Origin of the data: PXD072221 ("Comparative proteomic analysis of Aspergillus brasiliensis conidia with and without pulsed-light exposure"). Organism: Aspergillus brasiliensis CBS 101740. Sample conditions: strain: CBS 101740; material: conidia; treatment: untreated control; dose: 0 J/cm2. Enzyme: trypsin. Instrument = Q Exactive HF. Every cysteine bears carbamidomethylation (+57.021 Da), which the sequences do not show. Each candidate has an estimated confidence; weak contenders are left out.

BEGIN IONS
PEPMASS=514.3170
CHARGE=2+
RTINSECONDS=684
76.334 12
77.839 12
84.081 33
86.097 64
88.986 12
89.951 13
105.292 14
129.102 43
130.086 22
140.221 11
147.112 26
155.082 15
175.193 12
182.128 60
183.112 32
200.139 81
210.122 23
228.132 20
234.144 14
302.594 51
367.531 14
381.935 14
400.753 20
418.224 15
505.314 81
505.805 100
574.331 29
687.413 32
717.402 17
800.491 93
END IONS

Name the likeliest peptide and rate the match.
QVLIRPSSK - confident, 99%

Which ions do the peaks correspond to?
mz,ion
84.081,immonium K-NH3
86.097,immonium L/I
129.102,y1-H2O
130.086,y1-NH3
147.112,y1
200.139,a2
210.122,b2-H2O
228.132,b2
234.144,y2
400.753,y7²⁺
418.224,y4
505.314,precursor-H2O²⁺
505.805,precursor-NH3²⁺
574.331,y5
687.413,y6
800.491,y7

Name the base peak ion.
m/z 505.805 represents precursor-NH3²⁺, namely the whole peptide after loss of ammonia.

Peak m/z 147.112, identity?
m/z 147.112 corresponds to y1, i.e. the last residue (K), charge 1+.

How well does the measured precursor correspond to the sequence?
Expected m/z 514.3166; deviation +0.8 ppm.